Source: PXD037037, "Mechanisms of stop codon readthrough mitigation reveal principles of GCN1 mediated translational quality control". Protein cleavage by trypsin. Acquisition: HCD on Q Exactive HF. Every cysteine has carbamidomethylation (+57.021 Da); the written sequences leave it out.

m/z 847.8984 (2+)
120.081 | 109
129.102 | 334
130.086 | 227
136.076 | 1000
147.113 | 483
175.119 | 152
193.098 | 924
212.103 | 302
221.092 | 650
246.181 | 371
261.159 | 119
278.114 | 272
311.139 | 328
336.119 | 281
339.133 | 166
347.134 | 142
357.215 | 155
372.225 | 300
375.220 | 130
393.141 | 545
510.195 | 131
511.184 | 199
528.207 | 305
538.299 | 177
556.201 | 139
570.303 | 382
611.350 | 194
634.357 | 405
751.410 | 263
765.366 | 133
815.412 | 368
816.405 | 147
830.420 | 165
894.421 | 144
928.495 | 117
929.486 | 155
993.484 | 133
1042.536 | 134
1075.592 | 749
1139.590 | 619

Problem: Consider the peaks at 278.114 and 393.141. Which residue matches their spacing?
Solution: Observed difference: 115.027. Matching residue: aspartate (D). Residue mass: 115.027.

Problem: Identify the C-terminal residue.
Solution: Lysine, i.e. K.

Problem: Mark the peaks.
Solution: 147.113 (y1 +K); 246.181 (y2 +V); 375.220 (y3 +E); 611.350 (y5 +HV); 815.412 (y7 +GM(+15.99)); 928.495 (y8 +I); 1042.536 (y9 +N); 1139.590 (y10 +P); 570.303 (y10^2+); 221.092 (b2 +GY); 278.114 (b3 +G); 393.141 (b4 +D); 556.201 (b5 +Y); 129.102 (y1-H2O); 130.086 (y1-NH3); 357.215 (y3-H2O); 751.410 (y7-CH4SO); 1075.592 (y10-CH4SO); 538.299 (y10-CH4SO^2+); 193.098 (a2); 528.207 (a5); 212.103 (internal PN); 336.119 (internal YGD); 136.076 (immonium Y)

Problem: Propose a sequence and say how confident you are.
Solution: {"GYGDYPNIGM(+15.99)HVEVK": "near certain"}

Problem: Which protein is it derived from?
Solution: GOLD domain-containing protein (tmed-4, Q9U1Z4, Caenorhabditis elegans), residues 54 to 68 (shared; other genes: 1).

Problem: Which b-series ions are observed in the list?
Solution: b2, b3, b4 and b5.

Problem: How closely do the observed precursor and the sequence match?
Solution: That is an error of +3.1 ppm, since the calculated m/z is 847.8958.

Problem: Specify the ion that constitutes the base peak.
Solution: The ion observed at m/z 136.076 is immonium Y. It represents the immonium ion of tyrosine.